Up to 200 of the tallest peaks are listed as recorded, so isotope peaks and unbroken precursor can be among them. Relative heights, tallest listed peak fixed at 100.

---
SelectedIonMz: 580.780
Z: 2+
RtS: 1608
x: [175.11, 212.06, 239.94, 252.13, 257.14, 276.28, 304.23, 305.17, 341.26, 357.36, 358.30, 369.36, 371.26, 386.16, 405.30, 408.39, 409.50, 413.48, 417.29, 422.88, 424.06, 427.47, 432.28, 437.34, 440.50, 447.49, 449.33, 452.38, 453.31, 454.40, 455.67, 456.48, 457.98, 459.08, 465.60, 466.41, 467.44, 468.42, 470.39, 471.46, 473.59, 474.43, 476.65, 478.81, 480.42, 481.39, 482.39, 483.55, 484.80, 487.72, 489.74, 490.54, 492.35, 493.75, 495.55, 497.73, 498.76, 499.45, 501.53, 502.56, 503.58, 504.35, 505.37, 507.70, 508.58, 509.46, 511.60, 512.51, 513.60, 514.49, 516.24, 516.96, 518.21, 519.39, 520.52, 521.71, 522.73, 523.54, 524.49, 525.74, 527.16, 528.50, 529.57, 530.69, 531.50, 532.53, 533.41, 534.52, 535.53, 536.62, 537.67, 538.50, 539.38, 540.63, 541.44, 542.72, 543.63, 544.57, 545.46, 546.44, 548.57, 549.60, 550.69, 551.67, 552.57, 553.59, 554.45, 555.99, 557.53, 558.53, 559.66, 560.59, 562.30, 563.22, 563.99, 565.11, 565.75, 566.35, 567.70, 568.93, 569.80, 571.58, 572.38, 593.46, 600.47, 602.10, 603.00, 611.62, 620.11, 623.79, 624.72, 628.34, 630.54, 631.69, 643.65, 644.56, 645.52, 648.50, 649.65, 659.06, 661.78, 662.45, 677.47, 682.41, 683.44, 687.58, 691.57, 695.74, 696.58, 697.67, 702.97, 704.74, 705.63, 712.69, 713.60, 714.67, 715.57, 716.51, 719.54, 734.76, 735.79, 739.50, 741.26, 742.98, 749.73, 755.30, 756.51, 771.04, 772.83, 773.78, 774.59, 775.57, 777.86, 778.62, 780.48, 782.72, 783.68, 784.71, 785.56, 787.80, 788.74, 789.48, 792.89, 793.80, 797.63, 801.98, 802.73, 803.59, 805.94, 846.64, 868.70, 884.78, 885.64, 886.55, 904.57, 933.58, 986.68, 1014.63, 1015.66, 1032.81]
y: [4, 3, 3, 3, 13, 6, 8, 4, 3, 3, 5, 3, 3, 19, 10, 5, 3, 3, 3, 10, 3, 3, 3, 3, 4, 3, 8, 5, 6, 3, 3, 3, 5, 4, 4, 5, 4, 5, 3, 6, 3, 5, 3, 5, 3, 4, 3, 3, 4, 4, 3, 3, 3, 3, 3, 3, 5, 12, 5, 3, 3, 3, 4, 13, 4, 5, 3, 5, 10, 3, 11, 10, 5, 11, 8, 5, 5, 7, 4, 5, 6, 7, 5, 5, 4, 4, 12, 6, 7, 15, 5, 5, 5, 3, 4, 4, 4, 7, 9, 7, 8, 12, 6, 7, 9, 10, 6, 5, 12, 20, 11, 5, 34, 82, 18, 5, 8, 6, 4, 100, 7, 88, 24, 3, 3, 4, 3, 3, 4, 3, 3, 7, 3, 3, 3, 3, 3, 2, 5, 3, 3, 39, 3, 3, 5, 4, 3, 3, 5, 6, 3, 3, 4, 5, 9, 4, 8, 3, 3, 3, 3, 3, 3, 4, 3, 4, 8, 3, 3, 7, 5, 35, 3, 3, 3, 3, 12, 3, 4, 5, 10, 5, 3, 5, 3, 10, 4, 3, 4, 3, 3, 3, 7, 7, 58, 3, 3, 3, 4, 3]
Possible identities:
1. (+57.02)-AQEIEQETR (prob. 65%)
2. none of these (prob. 35%)
Assignments:
257.14	b2
276.28	y2
358.30	a3
386.16	b3
405.30	y3
481.39	b4-H2O
499.45	b4
516.96	y8 2+
533.41	y4
534.52	y4 isotope
571.58	precursor-H2O 2+
662.45	y5
756.51	b6
775.57	y6
904.57	y7

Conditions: The specimen is from Staphylococcus aureus subsp. aureus str. Newman. Digestion enzyme: trypsin. Peptides were fragmented with CID. Fragment tolerance: 0.5 m/z.